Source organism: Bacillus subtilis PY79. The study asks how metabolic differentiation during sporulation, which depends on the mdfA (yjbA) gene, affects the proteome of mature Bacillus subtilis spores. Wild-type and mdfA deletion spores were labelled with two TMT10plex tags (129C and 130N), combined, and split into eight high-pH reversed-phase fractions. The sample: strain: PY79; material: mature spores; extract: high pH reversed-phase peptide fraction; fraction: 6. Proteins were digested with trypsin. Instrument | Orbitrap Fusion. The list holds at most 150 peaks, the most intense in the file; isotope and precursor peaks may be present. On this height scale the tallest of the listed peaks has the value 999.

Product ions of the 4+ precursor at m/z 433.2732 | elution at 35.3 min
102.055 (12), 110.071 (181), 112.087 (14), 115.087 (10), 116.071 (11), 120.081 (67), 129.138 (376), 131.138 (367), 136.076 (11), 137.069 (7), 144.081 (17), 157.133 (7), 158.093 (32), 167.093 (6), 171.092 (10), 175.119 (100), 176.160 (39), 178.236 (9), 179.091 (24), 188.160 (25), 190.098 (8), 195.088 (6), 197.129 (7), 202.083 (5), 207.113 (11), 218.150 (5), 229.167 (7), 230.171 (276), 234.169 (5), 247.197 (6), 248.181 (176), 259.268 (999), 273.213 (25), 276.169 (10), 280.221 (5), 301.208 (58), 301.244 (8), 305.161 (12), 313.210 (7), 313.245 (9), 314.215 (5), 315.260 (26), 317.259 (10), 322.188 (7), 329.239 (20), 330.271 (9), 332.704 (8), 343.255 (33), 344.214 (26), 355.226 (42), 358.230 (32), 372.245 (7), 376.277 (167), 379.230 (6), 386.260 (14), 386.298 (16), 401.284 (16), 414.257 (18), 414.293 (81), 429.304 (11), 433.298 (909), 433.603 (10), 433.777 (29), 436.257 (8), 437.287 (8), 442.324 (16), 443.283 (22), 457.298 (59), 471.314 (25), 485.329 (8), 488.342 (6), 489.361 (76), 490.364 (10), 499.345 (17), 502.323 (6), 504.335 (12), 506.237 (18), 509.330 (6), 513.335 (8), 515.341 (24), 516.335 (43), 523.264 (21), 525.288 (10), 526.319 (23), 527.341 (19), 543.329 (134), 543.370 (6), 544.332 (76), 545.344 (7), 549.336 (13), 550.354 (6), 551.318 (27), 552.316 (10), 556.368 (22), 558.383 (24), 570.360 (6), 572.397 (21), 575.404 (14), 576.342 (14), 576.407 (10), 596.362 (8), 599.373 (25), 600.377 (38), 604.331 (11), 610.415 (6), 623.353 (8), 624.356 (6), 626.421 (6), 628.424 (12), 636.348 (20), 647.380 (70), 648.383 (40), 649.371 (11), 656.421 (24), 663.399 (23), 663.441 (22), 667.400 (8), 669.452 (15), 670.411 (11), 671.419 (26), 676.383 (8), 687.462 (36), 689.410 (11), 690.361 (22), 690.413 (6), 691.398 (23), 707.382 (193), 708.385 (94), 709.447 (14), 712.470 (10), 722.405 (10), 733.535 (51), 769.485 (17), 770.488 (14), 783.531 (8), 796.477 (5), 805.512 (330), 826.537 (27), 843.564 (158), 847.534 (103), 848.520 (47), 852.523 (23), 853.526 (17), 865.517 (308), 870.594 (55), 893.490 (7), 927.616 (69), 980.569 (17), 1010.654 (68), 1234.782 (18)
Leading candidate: [TMT6plex]-ALEIM[Oxidation]GHK[TMT6plex]K[TMT6plex] - probable, 90%
Elemental formula: C69[13C]12H139N16[15N]3O19S | Monoisotopic mass: 1729.0529 Da | Mass error: +6.2 ppm | Cleavages seen: 8 of 8 | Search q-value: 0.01 | Protein: Aspartate ammonia-lyase (ansB, P26899) | Protein positions: 118-126 | Precursor neutral mass: 1729.064 Da
Fragment ions:
immonium E 102.055
immonium H 110.071
reporter 129.138
reporter 131.138
whole tag 230.171
a(1) 273.213
b(1) 301.208
y(1) 376.277
a(2) 386.298
b(2) 414.293
a(3) 515.341
b(3) 543.329
b(3) isotope 544.332
a(4) 628.424
b(4) 656.421
y(2) 733.535
b(6)-CH4SO 796.477
y(3) 870.594
y(4) 927.616
y(5)-CH4SO 1010.654